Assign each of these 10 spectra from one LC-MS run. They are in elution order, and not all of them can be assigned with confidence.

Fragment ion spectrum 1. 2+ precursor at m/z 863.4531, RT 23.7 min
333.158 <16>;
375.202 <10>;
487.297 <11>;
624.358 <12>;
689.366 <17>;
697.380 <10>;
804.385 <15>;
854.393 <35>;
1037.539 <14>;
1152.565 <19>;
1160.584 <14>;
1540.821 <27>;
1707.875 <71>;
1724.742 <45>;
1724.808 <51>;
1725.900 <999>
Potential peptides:
1) ANFLKDDANIHAIQR	strong
Mass error: -2.4 ppm
Intensity explained: 83%
Cleavages seen: 7 of 14
Measured neutral mass: 1724.892 Da
Specificity: one end was not made by the enzyme
Matched peaks: 487.297 y4+, 624.358 y5+, 1037.539 y9+, 1152.565 y10+, 697.380 y12++, 1540.821 y13+, 333.158 b3+, 689.366 b6+, 804.385 b7+, 1725.900 prec+

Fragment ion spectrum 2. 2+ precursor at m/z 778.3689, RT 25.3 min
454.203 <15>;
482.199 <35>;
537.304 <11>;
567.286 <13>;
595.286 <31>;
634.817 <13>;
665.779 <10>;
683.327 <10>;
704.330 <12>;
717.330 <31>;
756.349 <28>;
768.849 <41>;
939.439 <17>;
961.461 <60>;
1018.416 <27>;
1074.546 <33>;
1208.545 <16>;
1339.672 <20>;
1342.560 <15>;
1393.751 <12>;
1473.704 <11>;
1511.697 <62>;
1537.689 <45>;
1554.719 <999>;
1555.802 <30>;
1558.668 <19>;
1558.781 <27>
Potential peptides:
1) SEAGHISAWQQWR	strong
Mass error: -6.1 ppm
Intensity explained: 14%
Cleavages seen: 5 of 12
Measured neutral mass: 1554.723 Da
Specificity: one end was not made by the enzyme
Matched peaks: 961.461 y7+, 1074.546 y8+, 634.817 y10++, 1339.672 y11+, 482.199 b5+, 595.286 b6+, 939.439 b9+, 454.203 a5+, 567.286 a6+

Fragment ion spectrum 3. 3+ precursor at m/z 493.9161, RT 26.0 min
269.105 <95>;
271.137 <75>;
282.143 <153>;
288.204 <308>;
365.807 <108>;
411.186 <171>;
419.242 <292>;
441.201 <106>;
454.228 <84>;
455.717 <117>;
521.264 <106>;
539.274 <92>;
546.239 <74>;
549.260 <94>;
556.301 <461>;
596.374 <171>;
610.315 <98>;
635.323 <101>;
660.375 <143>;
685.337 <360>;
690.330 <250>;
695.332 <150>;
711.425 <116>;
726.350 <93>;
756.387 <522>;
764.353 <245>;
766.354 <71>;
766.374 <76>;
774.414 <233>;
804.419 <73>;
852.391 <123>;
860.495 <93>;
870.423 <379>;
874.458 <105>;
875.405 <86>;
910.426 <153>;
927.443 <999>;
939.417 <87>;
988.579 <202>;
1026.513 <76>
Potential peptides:
1) AT[-18.0106]LGEVGNAEHMLR	weak
2) ATLGE[-18.0106]VGNAEHMLR	very weak
Positional isomers that this scan does not fully resolve.
Measured neutral mass: 1478.726 Da
Matched peaks (top candidate): 288.204 y2+, 419.242 y3+, 556.301 y4+, 685.337 y5+, 756.387 y6+, 870.423 y7+, 927.443 y8+, 1026.513 y9+, 454.228 b5+, 610.315 b7+, 539.274 y4-NH3+, 455.717 y8-NH3++, 269.105 int. HM, 271.137 int. VGN

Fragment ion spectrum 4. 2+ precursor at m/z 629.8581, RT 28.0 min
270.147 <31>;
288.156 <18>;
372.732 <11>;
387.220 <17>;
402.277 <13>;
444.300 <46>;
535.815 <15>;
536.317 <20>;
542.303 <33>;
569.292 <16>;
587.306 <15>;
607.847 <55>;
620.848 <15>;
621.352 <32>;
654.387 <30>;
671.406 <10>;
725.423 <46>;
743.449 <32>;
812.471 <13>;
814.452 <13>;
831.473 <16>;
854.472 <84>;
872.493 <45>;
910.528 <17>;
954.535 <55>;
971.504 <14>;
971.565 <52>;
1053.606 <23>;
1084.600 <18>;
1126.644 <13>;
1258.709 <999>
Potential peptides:
1) STVVEAIDRLR	very strong
Mass error: -1.9 ppm
Intensity explained: 87%
Cleavages seen: 8 of 10
Measured neutral mass: 1257.702 Da
Specificity: one end was not made by the enzyme
Matched peaks: 444.300 y3+, 743.449 y6+, 872.493 y7+, 971.565 y8+, 535.815 y9++, 288.156 b3+, 387.220 b4+, 587.306 b6+, 971.504 b9+, 1084.600 b10+, 542.303 y4-NH3+, 854.472 y7-H2O+, 954.535 y8-NH3+, 1053.606 y9-NH3+, 270.147 b3-H2O+, 569.292 b6-H2O+, 620.848 prec-H2O++, 621.352 prec-NH3++, 1258.709 prec+, 536.317 y9++ M+1

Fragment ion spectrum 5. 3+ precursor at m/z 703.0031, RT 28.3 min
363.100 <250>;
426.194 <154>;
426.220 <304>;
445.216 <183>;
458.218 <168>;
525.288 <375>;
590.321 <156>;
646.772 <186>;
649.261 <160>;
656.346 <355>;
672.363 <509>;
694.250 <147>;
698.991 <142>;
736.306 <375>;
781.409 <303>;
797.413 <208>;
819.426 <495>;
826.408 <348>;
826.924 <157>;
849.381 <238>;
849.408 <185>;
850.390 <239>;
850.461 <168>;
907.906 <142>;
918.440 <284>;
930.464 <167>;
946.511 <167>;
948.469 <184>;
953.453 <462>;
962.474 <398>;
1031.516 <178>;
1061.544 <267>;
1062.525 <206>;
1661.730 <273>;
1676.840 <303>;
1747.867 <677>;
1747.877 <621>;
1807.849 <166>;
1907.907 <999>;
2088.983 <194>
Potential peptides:
1) EAVKDAALSC[+57.0215]DQFFVNHR	strong
Mass error: -3.7 ppm
Intensity explained: 24%
Cleavages seen: 5 of 17
Measured neutral mass: 2105.987 Da
Specificity: one end was not made by the enzyme
Matched peaks: 426.220 y3+, 525.288 y4+, 672.363 y5+, 819.426 y6+, 1807.849 y15+, 930.464 y7-NH3+, 646.772 y10-NH3++, 1661.730 y14-H2O+, 781.409 b8-NH3+

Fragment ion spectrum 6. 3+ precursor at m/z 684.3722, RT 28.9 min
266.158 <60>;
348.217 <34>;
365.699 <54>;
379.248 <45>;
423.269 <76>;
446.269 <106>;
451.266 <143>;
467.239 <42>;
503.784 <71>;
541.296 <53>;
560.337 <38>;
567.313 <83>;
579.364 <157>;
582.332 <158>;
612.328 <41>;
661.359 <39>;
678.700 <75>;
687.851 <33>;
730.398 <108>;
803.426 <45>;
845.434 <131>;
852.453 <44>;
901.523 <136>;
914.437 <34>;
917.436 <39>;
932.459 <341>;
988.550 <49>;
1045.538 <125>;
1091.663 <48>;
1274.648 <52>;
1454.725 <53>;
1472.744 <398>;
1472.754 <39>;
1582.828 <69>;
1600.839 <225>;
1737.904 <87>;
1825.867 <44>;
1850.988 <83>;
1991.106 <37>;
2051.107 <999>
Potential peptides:
1) SLLHKPTTQISDFHVATR	very strong
Mass error: -0.6 ppm
Intensity explained: 73%
Cleavages seen: 10 of 17
Measured neutral mass: 2050.095 Da
Specificity: one end was not made by the enzyme
Matched peaks: 446.269 y4+, 730.398 y6+, 365.699 y6++, 845.434 y7+, 932.459 y8+, 1045.538 y9+, 1274.648 y11+, 1472.754 y13+, 1600.839 y14+, 1737.904 y15+, 1850.988 y16+, 451.266 b4+, 579.364 b5+, 503.784 b9++, 560.337 b10++, 661.359 b12++, 803.426 b14++, 914.437 y8-H2O+, 1454.725 y13-H2O+, 1582.828 y14-H2O+, 988.550 b9-H2O+, 423.269 a4+, 678.700 prec-NH3+++, 2051.107 prec+, 379.248 int. LHK, 541.296 int. PTTQI

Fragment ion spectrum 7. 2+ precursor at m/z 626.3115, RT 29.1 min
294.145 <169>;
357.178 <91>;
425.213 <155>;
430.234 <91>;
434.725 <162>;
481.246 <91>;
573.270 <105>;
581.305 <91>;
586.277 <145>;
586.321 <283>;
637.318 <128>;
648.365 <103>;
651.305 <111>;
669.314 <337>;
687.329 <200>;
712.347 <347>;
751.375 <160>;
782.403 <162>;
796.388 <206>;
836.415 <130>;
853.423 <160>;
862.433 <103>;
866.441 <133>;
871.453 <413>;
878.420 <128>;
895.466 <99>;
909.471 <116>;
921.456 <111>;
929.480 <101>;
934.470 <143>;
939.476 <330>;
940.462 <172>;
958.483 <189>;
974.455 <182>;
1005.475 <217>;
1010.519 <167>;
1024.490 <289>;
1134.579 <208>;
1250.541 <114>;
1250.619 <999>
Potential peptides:
1) NLDDKTIASFQ	very strong
Mass error: -4.7 ppm
Intensity explained: 29%
Cleavages seen: 6 of 10
Measured neutral mass: 1250.608 Da
Specificity: one end was not made by the enzyme
Matched peaks: 294.145 y2+, 909.471 y8+, 1024.490 y9+, 586.277 b5+, 687.329 b6+, 871.453 b8+, 958.483 b9+, 669.314 b6-H2O+, 782.403 b7-H2O+, 940.462 b9-H2O+

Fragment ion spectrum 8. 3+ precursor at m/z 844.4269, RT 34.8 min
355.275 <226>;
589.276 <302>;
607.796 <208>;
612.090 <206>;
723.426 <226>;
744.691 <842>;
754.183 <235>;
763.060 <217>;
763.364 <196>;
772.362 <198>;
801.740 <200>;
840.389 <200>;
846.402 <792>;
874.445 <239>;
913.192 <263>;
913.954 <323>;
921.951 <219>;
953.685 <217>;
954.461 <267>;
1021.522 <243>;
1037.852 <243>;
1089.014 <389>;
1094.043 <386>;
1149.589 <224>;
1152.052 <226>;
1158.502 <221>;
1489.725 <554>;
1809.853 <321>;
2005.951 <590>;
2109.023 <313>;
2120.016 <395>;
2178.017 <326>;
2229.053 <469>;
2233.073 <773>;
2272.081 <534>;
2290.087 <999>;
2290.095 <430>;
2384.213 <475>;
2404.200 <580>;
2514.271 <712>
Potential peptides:
1) KLLGPDVGFDSINDRPMAEELSK	strong
Mass error: -5.9 ppm
Intensity explained: 26%
Cleavages seen: 7 of 22
Measured neutral mass: 2530.259 Da
Specificity: one end was not made by the enzyme
Matched peaks: 1489.725 y13+, 954.461 y17++, 2120.016 y19+, 1089.014 y20++, 2290.095 y21+, 355.275 b3+, 723.426 b7+, 1149.589 b21++, 2005.951 y18-NH3+, 2272.081 y21-H2O+

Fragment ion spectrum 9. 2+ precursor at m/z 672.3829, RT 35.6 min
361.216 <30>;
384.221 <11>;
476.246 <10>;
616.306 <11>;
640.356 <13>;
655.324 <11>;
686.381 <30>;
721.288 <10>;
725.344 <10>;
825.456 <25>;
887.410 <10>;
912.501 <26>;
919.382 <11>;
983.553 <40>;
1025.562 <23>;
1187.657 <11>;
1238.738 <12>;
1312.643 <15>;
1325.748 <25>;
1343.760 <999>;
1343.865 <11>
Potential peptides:
1) STILSRPIDVSR	strong
Mass error: -4.2 ppm
Intensity explained: 89%
Cleavages seen: 3 of 11
Measured neutral mass: 1342.751 Da
Specificity: one end was not made by the enzyme
Matched peaks: 361.216 y3+, 476.246 y4+, 686.381 y6+, 983.553 b9+, 825.456 y7-NH3+, 912.501 y8-NH3+, 1025.562 y9-NH3+, 1238.738 y11-H2O+, 1343.760 prec+

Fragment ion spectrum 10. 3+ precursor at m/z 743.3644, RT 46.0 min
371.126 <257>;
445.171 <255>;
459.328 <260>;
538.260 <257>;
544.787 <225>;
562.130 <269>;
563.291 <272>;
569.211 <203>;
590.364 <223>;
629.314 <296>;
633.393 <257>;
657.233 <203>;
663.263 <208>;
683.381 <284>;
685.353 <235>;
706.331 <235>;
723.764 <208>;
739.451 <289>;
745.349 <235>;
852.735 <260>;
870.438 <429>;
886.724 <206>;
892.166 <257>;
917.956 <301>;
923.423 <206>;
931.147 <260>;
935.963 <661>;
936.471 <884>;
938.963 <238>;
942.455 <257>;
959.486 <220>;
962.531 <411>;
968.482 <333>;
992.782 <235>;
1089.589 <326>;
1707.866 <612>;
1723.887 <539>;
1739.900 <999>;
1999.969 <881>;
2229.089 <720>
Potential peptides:
1) DLEM[+15.9949]QYETLQEELMALKK	strong
Mass error: -1.7 ppm
Intensity explained: 27%
Cleavages seen: 6 of 17
Measured neutral mass: 2227.071 Da
Specificity: one end was not made by the enzyme
Matched peaks: 459.328 y4+, 590.364 y5+, 1089.589 y9+, 1723.887 y14+, 935.963 y15++, 1999.969 y16+, 936.471 y15++ M+1

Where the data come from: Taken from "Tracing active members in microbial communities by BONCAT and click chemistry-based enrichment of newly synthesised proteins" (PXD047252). The study's record names Saccharomyces cerevisiae and Escherichia coli str. K-12 substr. W3110. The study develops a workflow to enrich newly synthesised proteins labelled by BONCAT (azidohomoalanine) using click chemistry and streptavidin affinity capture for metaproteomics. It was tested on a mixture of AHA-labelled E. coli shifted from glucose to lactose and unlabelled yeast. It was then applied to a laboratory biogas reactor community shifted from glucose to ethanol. Conditions of this sample: extract: newly synthesised protein eluate (amino acid-blocked streptavidin beads). Protease: trypsin. The mass spectrometer used for acquisition was Bruker Daltonics timsTOF series.